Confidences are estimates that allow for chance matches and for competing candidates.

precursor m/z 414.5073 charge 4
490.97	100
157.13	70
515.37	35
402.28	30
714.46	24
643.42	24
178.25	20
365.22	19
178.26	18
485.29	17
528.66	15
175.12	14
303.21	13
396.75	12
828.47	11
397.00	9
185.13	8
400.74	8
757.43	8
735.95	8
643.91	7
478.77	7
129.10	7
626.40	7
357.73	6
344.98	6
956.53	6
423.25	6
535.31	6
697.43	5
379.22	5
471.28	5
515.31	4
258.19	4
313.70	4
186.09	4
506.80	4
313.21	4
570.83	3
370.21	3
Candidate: AIGQKRSTVAQLVKR
P(correct): 99%
Could also be: nothing close
Precursor error: -0.1 ppm; Intensity explained: 71%; Bond coverage: 8 of 14; From protein: ATP synthase F(1) complex subunit alpha, mitochondrial (ATP5F1A, P25705); Location: 248-262; Protein's organism: Homo sapiens; Neutral mass: 1654.000 Da; Order taken from the database: G3-V9
Ion assignments: 157.13 = a2, 175.12 = y1, 185.13 = b2, 186.09 = int(GQ), 258.19 = y4^2+, 303.21 = y2, 313.70 = y5-NH3^2+, 357.73 = y6^2+, 396.75 = y14^4+, 397.00 = y14^4+ isotope, 402.28 = y3, 471.28 = b9^2+, 490.97 = y13^3+, 506.80 = b10^2+, 515.37 = y4, 528.66 = y14^3+, 570.83 = b11^2+, 626.40 = y5-NH3, 643.42 = y5, 697.43 = y6-NH3, 714.46 = y6, 735.95 = y13^2+

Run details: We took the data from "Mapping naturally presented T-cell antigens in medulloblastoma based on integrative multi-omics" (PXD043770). The sample was taken from Homo sapiens. No protease was added before measurement. Instrument = Orbitrap Fusion Lumos; fragmentation = HCD.